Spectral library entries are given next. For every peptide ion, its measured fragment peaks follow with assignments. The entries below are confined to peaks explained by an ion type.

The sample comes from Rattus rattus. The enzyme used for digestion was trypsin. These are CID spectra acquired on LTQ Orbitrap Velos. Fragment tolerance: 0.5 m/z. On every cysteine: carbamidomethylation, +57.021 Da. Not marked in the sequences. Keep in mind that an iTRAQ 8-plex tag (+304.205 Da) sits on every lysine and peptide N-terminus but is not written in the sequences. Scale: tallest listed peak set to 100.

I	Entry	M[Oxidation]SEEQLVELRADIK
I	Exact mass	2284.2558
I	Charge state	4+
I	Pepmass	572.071
        mz  intensity        ion
     451.4         38         y1
     463.3         15       b5^2
     510.5         24       y6^2
     519.8         68       b6^2
     539.3          4         b2
     624.5        100       y8^2
     668.3         12         b3
     669.4          3       b3+i
     681.1         30       y9^2
     745.2         13      y10^2
     750.6          4         y4
     797.4          7         b4
     861.7         22      b12^2
     925.5         22         b5
     926.5          8       b5+i
    1038.6          6         b6
    1039.6          3       b6+i
P(correct): 0.99

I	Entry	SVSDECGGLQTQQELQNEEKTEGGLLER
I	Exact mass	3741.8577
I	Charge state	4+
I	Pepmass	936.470
        mz  intensity        ion
     491.4         25         b2
     644.5         64         y6
     645.5         26       y6+i
     654.1         22       y9^2
     693.5         25         b4
     718.5         15      y10^2
     773.6         28         y7
     783.0         15      y11^2
     822.6         37         b5
     823.6         15       b5+i
     874.6         34         y8
     875.7         21       y8+i
     960.8         71      y14^2
     969.2         15      b15^2
     982.5         27         b6
    1025.4         85      y15^2
    1039.6         24         b7
    1089.4         88      y16^2
    1096.5         83         b8
    1097.6         42       b8+i
    1153.4         62      y17^2
    1203.9        100      y18^2
    1209.6         74         b9
    1210.6         43       b9+i
    1268.0         53      y19^2
    1337.6         40        b10
    1338.7         23      b10+i
    1438.8         16        b11
P(correct): 0.99